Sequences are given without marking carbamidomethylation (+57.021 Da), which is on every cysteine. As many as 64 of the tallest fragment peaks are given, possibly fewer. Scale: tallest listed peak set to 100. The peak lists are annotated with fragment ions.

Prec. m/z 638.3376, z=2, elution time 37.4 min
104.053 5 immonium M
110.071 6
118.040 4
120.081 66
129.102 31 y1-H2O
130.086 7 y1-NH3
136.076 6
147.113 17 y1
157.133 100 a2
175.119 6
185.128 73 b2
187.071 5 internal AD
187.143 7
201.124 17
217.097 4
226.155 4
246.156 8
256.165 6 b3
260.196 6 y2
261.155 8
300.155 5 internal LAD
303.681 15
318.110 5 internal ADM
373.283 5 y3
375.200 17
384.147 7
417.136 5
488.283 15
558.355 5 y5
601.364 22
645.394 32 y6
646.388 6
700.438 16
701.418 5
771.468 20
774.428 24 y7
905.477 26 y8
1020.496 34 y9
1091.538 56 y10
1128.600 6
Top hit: ALADMESGQILK (very high)
Error: +5.2 ppm | Residues the ladder does not order: A1-L2, G8-Q9
Likely co-fragmented peptide: FDGNAAVLLNNK, charge 2, m/z 638.34; its peaks: 261.155 [y2], 375.200 [y3], 488.283 [y4], 601.364 [y5], 700.438 [y6], 771.468 [y7], 1128.600 [y11]

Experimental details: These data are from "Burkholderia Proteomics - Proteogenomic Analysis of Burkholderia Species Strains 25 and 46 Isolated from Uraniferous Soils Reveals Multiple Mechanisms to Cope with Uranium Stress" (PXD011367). Source organism: Burkholderia sp. H5.7(2011). Experimental condition: strain: SRS-46; genome: SAMN08567954; material: cells; treatment: untreated (no uranium); dose: 0 µM uranium; time: 1 day; medium: 4 M medium with 0.04% yeast extract. The digestion used trypsin. The spectra were recorded on Q Exactive.